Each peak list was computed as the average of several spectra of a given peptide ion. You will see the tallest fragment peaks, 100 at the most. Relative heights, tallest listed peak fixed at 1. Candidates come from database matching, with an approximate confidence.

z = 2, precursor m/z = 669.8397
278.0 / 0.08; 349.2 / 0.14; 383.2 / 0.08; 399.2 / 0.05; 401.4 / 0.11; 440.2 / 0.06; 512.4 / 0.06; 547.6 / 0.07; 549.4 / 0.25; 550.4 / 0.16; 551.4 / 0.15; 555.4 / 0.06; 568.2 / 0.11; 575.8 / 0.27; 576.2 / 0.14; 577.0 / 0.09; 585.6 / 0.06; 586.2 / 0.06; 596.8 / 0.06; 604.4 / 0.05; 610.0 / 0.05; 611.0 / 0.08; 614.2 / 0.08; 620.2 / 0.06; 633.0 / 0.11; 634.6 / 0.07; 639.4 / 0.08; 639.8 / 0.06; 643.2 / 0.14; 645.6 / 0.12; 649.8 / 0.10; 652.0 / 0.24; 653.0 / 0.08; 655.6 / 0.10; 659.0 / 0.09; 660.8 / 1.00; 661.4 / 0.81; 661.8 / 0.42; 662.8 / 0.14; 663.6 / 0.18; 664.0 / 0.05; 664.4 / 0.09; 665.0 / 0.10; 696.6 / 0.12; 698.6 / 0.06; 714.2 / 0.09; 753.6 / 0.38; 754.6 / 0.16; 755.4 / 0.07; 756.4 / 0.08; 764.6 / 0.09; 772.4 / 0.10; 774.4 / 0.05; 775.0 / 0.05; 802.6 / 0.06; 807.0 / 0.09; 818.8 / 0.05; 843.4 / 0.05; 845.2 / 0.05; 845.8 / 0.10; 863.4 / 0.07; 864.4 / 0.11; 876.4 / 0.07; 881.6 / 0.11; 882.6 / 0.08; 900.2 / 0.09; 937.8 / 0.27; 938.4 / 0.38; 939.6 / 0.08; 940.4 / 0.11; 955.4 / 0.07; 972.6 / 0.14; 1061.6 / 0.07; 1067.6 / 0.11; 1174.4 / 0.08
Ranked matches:
- LGTEGQGFSIAMK, probability 99%
PTMs: none
Molecular formula: C58H95N15O19S
Theoretical neutral mass: 1337.6649 Da
Cleavages seen: 8 of 12
Matched peaks: y3 = 349.2; b4-H2O = 383.2; b4 = 401.4; b5-H2O = 440.2; y5 = 549.4; b6 = 586.2; b7 = 643.2; prec-H2O++ = 660.8; y6 = 696.6; y7 = 753.6; y7 isotope = 754.6; b8-H2O = 772.4; y8-H2O = 863.4; y8 = 881.6; y9 = 938.4; y9 isotope = 939.6; b10-H2O = 972.6; b11 = 1061.6; y10 = 1067.6

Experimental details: Organism: Danio rerio. Peptide fragmentation: CID. Fragment masses are of low resolution, good to about 0.5 m/z.